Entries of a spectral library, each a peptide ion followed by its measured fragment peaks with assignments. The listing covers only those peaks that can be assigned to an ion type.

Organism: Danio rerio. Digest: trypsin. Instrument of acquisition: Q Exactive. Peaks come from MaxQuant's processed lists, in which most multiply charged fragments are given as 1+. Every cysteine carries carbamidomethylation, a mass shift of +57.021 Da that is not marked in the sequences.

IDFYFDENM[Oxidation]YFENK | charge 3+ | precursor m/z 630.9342
1141.475: 3 (y9-CH4SO); 700.329: 17 (y5); 573.235: 3 (internal DFYF); 537.266: 16 (y4); 426.164: 10 (internal DFY); 390.199: 7 (y3); 376.185: 11 (b3); 372.187: 11 (y3-H2O);
311.138: 12 (internal FY); 283.143: 30 (internal FY-CO); 277.118: 4 (internal FE); 263.103: 14 (internal DF); 262.086: 4 (internal NM[Oxidation]); 261.156: 20 (y2); 245.076: 3 (internal DE); 244.130: 4 (y2-NH3);
235.108: 10 (internal DF-CO); 229.118: 22 (b2); 201.123: 18 (a2); 147.113: 13 (y1); 136.076: 53 (Y immonium); 130.086: 7 (y1-NH3); 129.102: 22 (y1-H2O); 120.081: 100 (F immonium);
102.055: 8 (E immonium)
Conf.: confident

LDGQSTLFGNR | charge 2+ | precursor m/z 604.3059
1094.520: 33 (y10); 1077.487: 7 (y10-NH3); 979.494: 43 (y9); 962.466: 7 (y9-NH3); 922.465: 8 (y8); 794.414: 100 (y7); 707.379: 46 (y6); 606.336: 30 (y5);
493.253: 45 (y4); 346.183: 30 (y3); 301.113: 8 (internal DGQ); 286.138: 7 (b3); 229.118: 37 (b2); 201.123: 24 (a2); 186.087: 14 (internal GQ); 175.119: 20 (y1);
120.081: 26 (F immonium); 101.071: 17 (Q immonium)
Conf.: confident